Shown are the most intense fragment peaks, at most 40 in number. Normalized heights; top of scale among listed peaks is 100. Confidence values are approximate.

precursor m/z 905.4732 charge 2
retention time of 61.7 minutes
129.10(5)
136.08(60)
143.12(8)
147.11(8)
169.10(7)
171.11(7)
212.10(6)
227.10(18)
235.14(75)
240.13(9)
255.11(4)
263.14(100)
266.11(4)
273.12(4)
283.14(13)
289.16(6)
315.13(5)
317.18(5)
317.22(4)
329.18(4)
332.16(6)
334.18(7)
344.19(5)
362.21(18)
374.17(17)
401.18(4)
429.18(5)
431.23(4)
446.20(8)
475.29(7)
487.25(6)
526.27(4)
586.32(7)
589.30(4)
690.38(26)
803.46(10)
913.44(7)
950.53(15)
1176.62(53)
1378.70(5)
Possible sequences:
* VYVASNPEFLSQGTAVK (prob. 99%)
Modifications: none
Calculated mass: 1808.9309 Da
Intensity explained: 83%
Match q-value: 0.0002
Species: Priestia megaterium
Observed mass: 1808.932 Da
Peak assignments:
m/z 129.10: y_1-H2O
m/z 136.08: Imm-Y
m/z 143.12: internal VA-CO
m/z 147.11: y_1
m/z 171.11: internal VA
m/z 212.10: internal NP
m/z 227.10: internal PE
m/z 235.14: a_2
m/z 255.11: internal ASN-H2O
m/z 263.14: b_2
m/z 273.12: internal ASN
m/z 317.22: y_3
m/z 329.18: internal LSQ
m/z 334.18: internal YVA
m/z 344.19: b_3-H2O
m/z 362.21: b_3
m/z 374.17: internal PEF
m/z 475.29: y_5
m/z 487.25: internal PEFL
m/z 586.32: y_6-NH3
m/z 690.38: y_7
m/z 803.46: y_8
m/z 950.53: y_9
m/z 1176.62: y_11

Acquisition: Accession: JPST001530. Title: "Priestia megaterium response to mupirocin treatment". The sample was obtained from Priestia megaterium NBRC 15308 = ATCC 14581. Recorded for this sample: strain: NBRC 15308 (ATCC 14581). The peptides come from proteins digested with trypsin. Spectra from Q Exactive.